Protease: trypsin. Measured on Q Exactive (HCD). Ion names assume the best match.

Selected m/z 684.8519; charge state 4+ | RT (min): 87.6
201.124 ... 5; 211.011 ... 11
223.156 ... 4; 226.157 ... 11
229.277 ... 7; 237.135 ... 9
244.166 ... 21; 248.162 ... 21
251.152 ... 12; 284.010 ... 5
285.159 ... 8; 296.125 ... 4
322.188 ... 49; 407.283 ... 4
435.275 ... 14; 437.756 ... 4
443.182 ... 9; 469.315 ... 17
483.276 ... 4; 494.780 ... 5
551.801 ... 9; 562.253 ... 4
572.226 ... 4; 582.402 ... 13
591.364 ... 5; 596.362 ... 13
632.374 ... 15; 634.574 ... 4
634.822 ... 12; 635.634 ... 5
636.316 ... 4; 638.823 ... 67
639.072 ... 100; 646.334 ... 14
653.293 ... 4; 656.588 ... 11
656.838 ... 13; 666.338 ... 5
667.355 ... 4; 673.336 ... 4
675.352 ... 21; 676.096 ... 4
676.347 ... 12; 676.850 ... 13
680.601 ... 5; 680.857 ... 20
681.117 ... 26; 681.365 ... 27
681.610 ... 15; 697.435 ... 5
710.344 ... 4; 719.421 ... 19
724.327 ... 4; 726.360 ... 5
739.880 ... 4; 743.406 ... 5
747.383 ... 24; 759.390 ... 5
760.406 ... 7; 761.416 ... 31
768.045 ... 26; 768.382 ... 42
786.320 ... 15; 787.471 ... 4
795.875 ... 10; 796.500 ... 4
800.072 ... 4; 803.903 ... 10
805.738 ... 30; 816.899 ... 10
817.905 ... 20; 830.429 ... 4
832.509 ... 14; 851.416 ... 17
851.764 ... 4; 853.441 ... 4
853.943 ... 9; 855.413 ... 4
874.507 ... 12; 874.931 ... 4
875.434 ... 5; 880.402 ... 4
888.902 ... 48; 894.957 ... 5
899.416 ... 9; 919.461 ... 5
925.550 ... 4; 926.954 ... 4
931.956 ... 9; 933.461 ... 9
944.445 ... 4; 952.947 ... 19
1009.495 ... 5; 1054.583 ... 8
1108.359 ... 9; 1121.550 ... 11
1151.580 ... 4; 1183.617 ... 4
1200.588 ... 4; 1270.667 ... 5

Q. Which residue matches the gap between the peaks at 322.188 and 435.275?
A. Gap: 113.087 | Match: leucine or isoleucine (L/I) | Residue mass: 113.084

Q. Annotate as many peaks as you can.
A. [(248.162, "y2"), (285.159, "internal GVQ"), (322.188, "b3"), (435.275, "b4"), (437.756, "y7^2+"), (469.315, "internal VQIK"), (494.780, "y8^2+"), (551.801, "y9^2+"), (591.364, "b6"), (632.374, "y5"), (635.634, "y16^3+"), (638.823, "y22^4+"), (639.072, "y22^4+ M+1"), (656.588, "y23^4+"), (656.838, "y23^4+ M+1"), (673.336, "y17^3+"), (680.601, "parent-17^4+"), (719.421, "b7"), (743.406, "y6-18"), (760.406, "b14^2+"), (761.416, "y6"), (768.045, "y20^3+"), (768.382, "y20^3+ M+1"), (795.875, "y13^2+"), (805.738, "y21^3+"), (817.905, "b15^2+"), (830.429, "b22^3+"), (832.509, "b8"), (851.416, "y22^3+"), (874.507, "y7"), (874.931, "b16^2+"), (875.434, "b16^2+ M+1"), (880.402, "y15-17^2+"), (888.902, "y15^2+"), (931.956, "b17^2+"), (944.445, "y16-17^2+"), (952.947, "y16^2+"), (1009.495, "y17^2+"), (1151.580, "y20^2+"), (1200.588, "y10-17")]

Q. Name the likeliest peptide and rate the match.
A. LAHLGVQIKGEDEEDNNLEVRETK
Conf.: very high, 99%